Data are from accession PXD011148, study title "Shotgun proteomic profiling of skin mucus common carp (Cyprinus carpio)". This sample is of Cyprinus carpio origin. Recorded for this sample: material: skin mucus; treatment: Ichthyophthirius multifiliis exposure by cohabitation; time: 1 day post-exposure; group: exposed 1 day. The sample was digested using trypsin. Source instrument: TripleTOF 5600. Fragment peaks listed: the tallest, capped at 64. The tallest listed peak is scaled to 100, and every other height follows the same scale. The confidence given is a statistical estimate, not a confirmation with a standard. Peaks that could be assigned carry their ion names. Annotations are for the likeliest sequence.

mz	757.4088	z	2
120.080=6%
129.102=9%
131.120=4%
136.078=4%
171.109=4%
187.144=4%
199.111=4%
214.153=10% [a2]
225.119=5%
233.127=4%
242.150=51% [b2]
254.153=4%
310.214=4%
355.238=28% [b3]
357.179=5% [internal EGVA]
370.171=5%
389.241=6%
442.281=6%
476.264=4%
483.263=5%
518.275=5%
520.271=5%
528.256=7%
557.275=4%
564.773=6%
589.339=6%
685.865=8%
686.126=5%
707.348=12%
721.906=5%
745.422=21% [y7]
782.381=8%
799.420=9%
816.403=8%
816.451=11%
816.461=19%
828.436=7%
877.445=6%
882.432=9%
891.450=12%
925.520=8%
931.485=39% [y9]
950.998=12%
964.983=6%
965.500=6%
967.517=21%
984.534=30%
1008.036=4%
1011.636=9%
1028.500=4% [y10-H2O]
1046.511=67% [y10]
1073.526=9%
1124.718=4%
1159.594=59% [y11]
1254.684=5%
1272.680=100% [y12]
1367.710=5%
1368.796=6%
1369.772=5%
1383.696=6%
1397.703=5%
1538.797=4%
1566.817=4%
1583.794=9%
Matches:
* IQIIDGEGVAELTR: high, 90%
Modifications: none | Chemical formula: C65H112N18O23 | Calculated mass: 1512.8148 Da | Bonds covered: 5 of 13 | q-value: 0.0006 | Order not shown by the fragments: I1-Q2, G6-E7, G8-R14